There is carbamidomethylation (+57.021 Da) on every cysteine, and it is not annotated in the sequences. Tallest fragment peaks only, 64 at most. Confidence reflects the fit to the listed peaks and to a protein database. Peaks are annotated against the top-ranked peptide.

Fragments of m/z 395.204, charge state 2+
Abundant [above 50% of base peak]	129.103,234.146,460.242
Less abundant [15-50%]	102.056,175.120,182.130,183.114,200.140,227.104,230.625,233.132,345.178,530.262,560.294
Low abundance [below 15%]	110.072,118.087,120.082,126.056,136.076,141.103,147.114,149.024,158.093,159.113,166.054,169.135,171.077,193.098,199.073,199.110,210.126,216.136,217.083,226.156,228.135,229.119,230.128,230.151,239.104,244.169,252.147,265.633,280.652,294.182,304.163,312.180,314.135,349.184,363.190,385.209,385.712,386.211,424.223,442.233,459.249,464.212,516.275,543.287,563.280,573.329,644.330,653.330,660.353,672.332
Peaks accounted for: 147.114 [y1] | 234.146 [y2] | 363.190 [y3] | 460.242 [y4] | 230.625 [y4++] | 573.329 [y5] | 660.353 [y6] | 217.083 [b2] | 129.103 [y1-H2O] | 216.136 [y2-H2O] | 345.178 [y3-H2O] | 442.233 [y4-H2O] | 199.073 [b2-H2O] | 102.056 [a1] | 314.135 [PES internal]
Peptide matches:
1. ESLPESK (secure)
Molecular formula: C33H56N8O14; Monoisotopic mass: 788.3916 Da; Bond coverage: 6 of 6; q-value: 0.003; Source protein: NADH dehydrogenase [ubiquinone] iron-sulfur protein 1, mitochondrial (AXG93_2423s1290, A0A176VNQ2); Taxon: Marchantia polymorpha; Measured neutral mass: 788.393 Da

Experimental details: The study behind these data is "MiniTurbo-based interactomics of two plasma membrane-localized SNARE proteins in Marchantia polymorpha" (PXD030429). Source organism: Marchantia polymorpha. The sample was digested using trypsin. Mass spectrometer: Q Exactive. Fragmentation method: HCD.